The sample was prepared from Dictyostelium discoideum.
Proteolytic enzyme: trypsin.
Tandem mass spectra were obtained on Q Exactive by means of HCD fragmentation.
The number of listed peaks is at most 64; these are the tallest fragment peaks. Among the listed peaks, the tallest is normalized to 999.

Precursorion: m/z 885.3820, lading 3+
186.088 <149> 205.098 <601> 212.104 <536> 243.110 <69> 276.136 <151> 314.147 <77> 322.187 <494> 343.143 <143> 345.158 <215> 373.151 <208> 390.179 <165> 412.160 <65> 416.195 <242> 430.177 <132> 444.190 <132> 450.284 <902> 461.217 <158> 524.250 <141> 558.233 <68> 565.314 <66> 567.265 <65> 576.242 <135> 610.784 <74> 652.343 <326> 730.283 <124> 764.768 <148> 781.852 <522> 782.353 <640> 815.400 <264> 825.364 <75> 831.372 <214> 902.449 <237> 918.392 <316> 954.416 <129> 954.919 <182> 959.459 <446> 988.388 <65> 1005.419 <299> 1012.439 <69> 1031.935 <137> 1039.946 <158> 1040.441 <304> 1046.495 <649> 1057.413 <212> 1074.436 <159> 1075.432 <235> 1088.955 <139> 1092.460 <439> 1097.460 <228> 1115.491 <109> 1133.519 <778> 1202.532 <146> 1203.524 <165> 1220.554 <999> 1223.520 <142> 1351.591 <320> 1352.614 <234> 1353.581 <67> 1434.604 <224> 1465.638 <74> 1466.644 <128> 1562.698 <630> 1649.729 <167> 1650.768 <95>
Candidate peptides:
#1 FGANAN[+0.9840]GNGNSSPNMSSSGSYSDFRK: 75%
#2 FGANANGN[+0.9840]GNSSPNMSSSGSYSDFRK: 20%
The fragments leave the site open.
Protein match: PH domain-containing protein DDB_G0275795 (DDB_G0275795, Q1ZXL0); Organism: Dictyostelium discoideum; Neutral mass: 2653.124 Da
Peaks accounted for (first sequence): y3 (450.28), y4 (565.31), y5 (652.34), y6 (815.40), y7 (902.45), y8 (959.46), y9 (1046.50), y10 (1133.52), y10^2+ (567.27), y11 (1220.55), y11^2+ (610.78), y12 (1351.59), y13 (1465.64), y14 (1562.70), y14^2+ (781.85), y15 (1649.73), y15^2+ (825.36), y18^2+ (954.42), y20^2+ (1039.95), y21^2+ (1097.46), b2 (205.10), b3 (276.14), b4 (390.18), b5 (461.22), b6 (576.24), b11 (1005.42), y11-H2O (1202.53), y11-NH3 (1203.52), y21-NH3^2+ (1088.96), b4-NH3 (373.15), b5-NH3 (444.19), b6-H2O (558.23), b8-NH3 (730.28), b11-NH3 (988.39), b12-H2O (1074.44), int(AN) (186.09), int(PN) (212.10), int(GAN) (243.11), int(GANA) (314.15), int(PNM) (343.14), int(SPNM) (430.18), y14^2+ isotope (782.35), y18^2+ isotope (954.92), y20^2+ isotope (1040.44), y13 isotope (1466.64)